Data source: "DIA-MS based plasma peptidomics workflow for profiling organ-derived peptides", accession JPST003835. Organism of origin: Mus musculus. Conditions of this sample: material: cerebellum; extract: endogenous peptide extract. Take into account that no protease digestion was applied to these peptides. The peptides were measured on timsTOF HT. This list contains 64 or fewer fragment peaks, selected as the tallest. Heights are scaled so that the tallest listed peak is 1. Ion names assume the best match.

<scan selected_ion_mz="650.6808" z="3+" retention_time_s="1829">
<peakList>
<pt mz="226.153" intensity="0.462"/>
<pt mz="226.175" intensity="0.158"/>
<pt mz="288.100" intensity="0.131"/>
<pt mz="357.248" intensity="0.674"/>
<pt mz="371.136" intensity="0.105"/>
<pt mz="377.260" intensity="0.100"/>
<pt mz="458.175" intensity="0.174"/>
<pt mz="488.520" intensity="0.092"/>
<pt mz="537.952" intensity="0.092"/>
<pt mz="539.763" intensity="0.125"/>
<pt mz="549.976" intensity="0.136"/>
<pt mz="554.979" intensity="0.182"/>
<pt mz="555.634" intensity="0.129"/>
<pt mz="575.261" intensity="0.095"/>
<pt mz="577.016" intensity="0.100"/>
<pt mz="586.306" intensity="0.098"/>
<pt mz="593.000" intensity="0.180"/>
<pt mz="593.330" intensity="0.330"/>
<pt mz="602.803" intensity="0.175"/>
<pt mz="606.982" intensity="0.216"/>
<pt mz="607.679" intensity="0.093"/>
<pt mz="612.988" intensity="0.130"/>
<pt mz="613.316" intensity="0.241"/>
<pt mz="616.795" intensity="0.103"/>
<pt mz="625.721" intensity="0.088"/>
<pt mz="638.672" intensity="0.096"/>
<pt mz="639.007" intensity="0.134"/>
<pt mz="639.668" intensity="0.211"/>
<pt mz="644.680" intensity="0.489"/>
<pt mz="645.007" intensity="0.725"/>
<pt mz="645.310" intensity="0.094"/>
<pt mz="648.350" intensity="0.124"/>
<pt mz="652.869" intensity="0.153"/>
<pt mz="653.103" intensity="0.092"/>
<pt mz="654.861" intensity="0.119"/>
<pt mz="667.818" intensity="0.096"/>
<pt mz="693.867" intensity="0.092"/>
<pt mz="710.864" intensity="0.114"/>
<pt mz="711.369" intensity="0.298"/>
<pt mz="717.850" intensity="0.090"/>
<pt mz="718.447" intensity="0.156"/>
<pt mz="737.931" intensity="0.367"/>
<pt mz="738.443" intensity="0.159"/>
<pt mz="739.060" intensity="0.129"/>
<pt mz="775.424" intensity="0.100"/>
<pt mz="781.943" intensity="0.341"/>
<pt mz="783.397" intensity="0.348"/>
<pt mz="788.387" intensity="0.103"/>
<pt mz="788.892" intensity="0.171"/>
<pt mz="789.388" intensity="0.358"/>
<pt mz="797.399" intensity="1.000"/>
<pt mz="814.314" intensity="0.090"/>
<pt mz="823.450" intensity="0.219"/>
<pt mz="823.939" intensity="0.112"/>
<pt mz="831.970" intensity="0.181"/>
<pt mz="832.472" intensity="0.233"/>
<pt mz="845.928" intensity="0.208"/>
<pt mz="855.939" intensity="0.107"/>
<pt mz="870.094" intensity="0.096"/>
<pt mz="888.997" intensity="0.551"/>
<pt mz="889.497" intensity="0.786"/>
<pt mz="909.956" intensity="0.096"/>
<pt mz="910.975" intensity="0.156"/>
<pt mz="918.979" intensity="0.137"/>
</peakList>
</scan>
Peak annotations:
357.248 y3
718.447 y6
737.931 y12 2+
831.970 y14 2+
554.979 y14 3+
888.997 y15 2+
593.000 y15 3+
288.100 b2
616.795 b10 2+
797.399 b13 2+
845.928 b14 2+
909.956 b15 2+
823.450 y14-NH3 2+
371.136 b3-H2O
458.175 b4-H2O
539.763 b9-NH3 2+
788.387 b13-H2O 2+
788.892 b13-NH3 2+
644.680 parent-H2O 3+
645.007 parent-NH3 3+
226.153 int PK
593.330 y15 3+ iso1
832.472 y14 2+ iso1
889.497 y15 2+ iso1
What it could be:
1. [+42.0106]-MNTSFTRKSHTFLPKL (0.90)
PTMs: acetylation on the N-terminus
Calculated mass: 1949.0193 Da
Precursor mass error: +0.6 ppm
Bonds covered: 7 of 15
Taxon: Mus musculus
Neutral mass: 1949.021 Da